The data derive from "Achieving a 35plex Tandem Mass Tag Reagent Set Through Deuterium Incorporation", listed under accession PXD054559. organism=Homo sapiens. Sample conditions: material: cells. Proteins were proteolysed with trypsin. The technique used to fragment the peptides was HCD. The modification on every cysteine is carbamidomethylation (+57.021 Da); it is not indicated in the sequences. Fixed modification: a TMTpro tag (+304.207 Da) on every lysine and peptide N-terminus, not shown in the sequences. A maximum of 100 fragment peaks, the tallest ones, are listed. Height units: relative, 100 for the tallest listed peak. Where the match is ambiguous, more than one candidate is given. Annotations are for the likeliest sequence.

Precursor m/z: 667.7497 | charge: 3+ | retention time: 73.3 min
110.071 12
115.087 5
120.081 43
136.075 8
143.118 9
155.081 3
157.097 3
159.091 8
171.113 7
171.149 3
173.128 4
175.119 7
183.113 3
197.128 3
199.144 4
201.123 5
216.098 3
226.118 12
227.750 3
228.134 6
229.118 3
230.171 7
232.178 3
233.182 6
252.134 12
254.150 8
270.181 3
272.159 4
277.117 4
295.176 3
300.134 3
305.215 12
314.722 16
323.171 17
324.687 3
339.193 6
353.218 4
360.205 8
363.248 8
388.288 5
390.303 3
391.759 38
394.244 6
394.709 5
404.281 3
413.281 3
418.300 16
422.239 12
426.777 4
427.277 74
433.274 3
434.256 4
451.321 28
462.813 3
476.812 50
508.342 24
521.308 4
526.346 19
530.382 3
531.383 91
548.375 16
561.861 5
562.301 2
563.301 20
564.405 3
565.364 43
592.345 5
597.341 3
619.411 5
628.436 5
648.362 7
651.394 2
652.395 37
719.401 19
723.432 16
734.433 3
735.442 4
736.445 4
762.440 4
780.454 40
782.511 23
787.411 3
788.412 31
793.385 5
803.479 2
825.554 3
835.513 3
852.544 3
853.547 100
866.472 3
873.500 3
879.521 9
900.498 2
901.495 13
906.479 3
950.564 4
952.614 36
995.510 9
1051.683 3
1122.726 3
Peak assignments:
143.118  AV-CO internal
155.081  PG internal
157.097  VG internal
171.113  AV internal
171.149  VV-CO internal
199.144  VV internal
216.098  GAS internal
226.118  PGA internal
228.134  GAV internal
252.134  PPG internal
270.181  AVV internal
305.215  whole tag
323.171  PPGA internal
353.218  y_5-H2O++
390.303  a_1+
418.300  b_1+
422.239  PPGAV internal
451.321  y_1+
508.342  y_2+
521.308  PPGAVV internal
531.383  b_2+
565.364  y_3+
628.436  b_3+
652.395  y_4+
723.432  y_5+
762.440  y_6-H2O+
780.454  y_6+
782.511  b_5+
825.554  a_6+
853.547  b_6+
879.521  y_7+
950.564  y_8+
952.614  b_7+
1051.683  b_8+
1122.726  b_9+
Peptide: LLPPGAVVAVGASGGK [99%]
Calculated monoisotopic mass: 2000.2279 Da | Precursor error: -0.3 ppm | Source protein: Cytoplasmic tRNA 2-thiolation protein 1 (CTU1, Q7Z7A3) | Residues: 47-62 | Species: Homo sapiens | Order not fixed by the main ion series: P4-G5